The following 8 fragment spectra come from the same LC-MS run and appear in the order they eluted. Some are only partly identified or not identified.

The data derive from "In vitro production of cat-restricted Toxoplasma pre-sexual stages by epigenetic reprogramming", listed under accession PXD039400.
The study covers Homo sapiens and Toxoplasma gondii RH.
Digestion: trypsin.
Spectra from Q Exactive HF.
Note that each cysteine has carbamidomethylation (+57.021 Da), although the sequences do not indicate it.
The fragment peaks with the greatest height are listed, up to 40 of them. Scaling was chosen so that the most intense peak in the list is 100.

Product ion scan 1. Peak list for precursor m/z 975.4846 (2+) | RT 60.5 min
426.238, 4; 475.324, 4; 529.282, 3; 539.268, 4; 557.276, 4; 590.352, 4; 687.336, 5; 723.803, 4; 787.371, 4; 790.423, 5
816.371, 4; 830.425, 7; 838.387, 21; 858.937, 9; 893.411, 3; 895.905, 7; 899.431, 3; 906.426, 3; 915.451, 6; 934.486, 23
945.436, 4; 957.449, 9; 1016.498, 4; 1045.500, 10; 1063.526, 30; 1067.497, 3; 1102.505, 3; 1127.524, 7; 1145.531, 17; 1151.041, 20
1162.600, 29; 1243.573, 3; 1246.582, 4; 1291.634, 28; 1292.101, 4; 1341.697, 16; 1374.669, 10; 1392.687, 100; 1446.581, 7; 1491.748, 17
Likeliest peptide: MTGPAVTEVEGSAEDKVTK via the M+1 peak
Posterior probability: 0.99
Mods: none; Elemental formula: C81H137N21O32S; Order not fixed by the main ion series: M1-T2, P4-A5, G11-S12, A13-E14, K16-K19
Interpreted peaks: {"y13": 1392.69, "y10": 1063.53, "y11": 1162.60, "y12": 1291.63, "y9": 934.49, "y14": 1491.75, "y13-H2O": 1374.67, "y17++": 858.94, "y16++": 830.43, "y7": 790.42, "y5": 590.35, "y4": 475.32, "b8": 787.37, "b6-H2O": 539.27, "b6": 557.28, "b18-NH3++": 893.41, "a6": 529.28}

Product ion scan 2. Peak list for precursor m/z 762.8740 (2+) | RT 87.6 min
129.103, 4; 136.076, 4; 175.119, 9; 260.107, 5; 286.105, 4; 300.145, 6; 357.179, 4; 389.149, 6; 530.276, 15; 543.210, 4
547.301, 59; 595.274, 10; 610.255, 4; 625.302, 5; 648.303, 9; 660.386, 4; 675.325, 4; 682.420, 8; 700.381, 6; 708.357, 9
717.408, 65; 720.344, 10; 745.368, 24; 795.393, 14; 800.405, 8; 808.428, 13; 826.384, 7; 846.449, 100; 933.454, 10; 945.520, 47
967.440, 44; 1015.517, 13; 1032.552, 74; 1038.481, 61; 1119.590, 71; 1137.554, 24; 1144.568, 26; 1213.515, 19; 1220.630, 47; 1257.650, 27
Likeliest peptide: SSETSSVEGLPQFR via the M+1 peak
Posterior probability: 0.99
Mods: none; Elemental formula: C64H102N18O25; Order not fixed by the main ion series: S1-E3, P11-F13
Interpreted peaks: {"y7": 846.45, "y9": 1032.55, "y10": 1119.59, "y6": 717.41, "y4": 547.30, "y11": 1220.63, "y8": 945.52, "y4-NH3": 530.28, "y9-NH3": 1015.52, "y1": 175.12, "y6-NH3": 700.38, "b3-H2O": 286.11, "y5": 660.39}

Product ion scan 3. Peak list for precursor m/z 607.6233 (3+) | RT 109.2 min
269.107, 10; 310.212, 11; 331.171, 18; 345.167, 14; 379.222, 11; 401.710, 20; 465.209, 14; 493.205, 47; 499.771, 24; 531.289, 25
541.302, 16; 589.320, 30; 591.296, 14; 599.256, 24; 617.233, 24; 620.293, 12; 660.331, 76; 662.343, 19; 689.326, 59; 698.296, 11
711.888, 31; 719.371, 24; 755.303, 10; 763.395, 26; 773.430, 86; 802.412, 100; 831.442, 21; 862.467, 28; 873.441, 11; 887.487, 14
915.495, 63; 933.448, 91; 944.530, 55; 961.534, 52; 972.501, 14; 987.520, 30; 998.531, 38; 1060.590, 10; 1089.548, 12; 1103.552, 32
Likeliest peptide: QCAEQVGLCLEEAGVR via the M+2 peak
Posterior probability: 0.90
Mods: only the fixed ones; Elemental formula: C73H123N23O27S2; Order not fixed by the main ion series: Q1-Q5, G7-L8, C9-L10, E12-R16
Interpreted peaks: {"y8": 933.45, "y6": 660.33, "y10": 1103.55, "y5": 531.29, "b5": 617.23, "b6-H2O": 698.30}

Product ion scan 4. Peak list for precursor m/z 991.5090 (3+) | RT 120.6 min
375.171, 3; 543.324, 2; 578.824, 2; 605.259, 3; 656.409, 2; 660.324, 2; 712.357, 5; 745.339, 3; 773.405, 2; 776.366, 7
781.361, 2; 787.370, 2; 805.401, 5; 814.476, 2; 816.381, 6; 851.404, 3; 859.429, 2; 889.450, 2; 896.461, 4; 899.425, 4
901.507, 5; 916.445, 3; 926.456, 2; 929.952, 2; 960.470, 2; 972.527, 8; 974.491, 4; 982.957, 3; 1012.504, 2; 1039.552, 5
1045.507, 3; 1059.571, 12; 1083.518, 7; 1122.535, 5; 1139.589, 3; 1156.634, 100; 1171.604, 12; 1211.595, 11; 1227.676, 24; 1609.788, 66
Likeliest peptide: DVFNEKPSKEEQEALAPSASSAIAPSLR via the M+1 peak
Posterior probability: 0.90
Mods: none; Elemental formula: C128H207N35O46; Order not fixed by the main ion series: D1-E5, K6-A14, S18-A19, S21-A22, A24-R28
Interpreted peaks: {"y12": 1156.63, "y13": 1227.68, "y11": 1059.57, "b14++": 816.38, "y9": 901.51, "b8-H2O": 899.43, "b5": 605.26, "y12-NH3": 1139.59, "y8": 814.48, "y6": 656.41, "y12++": 578.82, "y5": 543.32}

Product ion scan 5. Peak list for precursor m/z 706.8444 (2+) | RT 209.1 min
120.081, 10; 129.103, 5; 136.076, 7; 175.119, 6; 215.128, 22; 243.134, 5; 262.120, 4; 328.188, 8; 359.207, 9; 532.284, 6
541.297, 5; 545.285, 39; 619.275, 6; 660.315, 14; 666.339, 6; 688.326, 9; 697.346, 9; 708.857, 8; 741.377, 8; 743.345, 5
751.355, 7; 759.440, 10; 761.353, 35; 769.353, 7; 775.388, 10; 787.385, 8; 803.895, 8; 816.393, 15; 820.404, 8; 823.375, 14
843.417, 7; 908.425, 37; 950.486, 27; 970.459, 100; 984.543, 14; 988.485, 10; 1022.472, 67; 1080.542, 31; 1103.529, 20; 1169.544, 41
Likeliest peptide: ELFNFTDWPSR via the M+1 peak
Posterior probability: 0.99
Mods: none; Elemental formula: C66H90N16O19; Order not fixed by the main ion series: E1-L2, P9-S10
Interpreted peaks: {"y8": 1022.47, "y9": 1169.54, "y4": 545.29, "y7": 908.43, "y6": 761.35, "y5": 660.32, "imm(F)": 120.08, "y3": 359.21, "y1": 175.12, "y6-H2O": 743.35, "b2": 243.13, "internal FN": 262.12}

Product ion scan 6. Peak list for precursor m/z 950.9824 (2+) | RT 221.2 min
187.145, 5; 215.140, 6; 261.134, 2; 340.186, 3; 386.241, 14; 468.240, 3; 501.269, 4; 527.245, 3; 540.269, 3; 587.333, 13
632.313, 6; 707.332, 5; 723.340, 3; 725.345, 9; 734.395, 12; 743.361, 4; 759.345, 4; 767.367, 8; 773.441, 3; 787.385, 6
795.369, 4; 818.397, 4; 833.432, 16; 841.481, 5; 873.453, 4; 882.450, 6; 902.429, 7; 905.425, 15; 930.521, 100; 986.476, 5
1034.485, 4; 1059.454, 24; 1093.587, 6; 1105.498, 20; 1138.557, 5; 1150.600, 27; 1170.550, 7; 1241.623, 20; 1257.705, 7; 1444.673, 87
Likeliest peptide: TILQPLEAESWMDPAAK via the M+1 peak
Posterior probability: 0.98
Mods: none; Elemental formula: C85H134N20O27S; Order not fixed by the main ion series: T1-I2, L3-Q4, P5-E7, A8-E9, P14-K17
Interpreted peaks: {"y13": 1444.67, "y10": 1105.50, "y8": 905.43, "y4": 386.24, "b2": 215.14, "y6": 632.31, "a2": 187.15, "y7": 818.40, "y5": 501.27, "internal PLE": 340.19, "internal PLEAE": 540.27}

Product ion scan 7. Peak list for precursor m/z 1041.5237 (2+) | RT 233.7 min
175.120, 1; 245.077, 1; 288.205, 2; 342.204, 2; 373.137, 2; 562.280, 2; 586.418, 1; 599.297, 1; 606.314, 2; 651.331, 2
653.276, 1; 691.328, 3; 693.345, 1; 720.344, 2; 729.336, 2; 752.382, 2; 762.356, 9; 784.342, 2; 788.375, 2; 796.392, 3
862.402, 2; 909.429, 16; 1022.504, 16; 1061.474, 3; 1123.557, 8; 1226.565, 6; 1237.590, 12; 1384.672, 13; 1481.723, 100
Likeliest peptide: LLDEQPFNTLFAENCIR via the M+2 peak
Posterior probability: 0.99
Mods: only the fixed ones; Elemental formula: C92H142N24O29S; Order not fixed by the main ion series: L1-D3, E4-Q5, N14-C15
Interpreted peaks: {"y12": 1481.72, "y8": 1022.50, "y7": 909.43, "y11": 1384.67, "y10": 1237.59, "y6": 762.36, "y9": 1123.56, "y13-H2O++": 796.39, "y5": 691.33, "y4": 562.28, "y2": 288.21, "b3": 342.20, "internal DEQ": 373.14, "internal DE": 245.08, "b5": 599.30, "y1": 175.12}

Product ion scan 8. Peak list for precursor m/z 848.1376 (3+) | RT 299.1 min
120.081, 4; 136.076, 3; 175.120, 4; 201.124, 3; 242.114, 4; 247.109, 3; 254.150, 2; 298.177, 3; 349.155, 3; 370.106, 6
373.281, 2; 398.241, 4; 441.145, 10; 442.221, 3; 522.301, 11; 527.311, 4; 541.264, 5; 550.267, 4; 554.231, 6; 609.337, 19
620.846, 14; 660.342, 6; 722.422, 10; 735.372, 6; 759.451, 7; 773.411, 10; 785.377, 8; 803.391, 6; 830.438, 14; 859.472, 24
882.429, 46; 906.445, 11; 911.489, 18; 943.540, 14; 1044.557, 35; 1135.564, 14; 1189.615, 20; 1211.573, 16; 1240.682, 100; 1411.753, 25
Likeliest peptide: (+27.99)-FALPSPQHILGLPVGQHIYLSAR
Posterior probability: 0.35
Interpreted peaks: {"y11": 1240.68, "y9": 1044.56, "y7": 859.47, "y5": 609.34, "y11++": 620.85, "b8": 906.45, "y6": 722.42, "imm(F)": 120.08, "y1": 175.12, "internal LPS": 298.18, "b2": 247.11, "internal LS": 201.12, "imm(Y)": 136.08, "internal PVG": 254.15}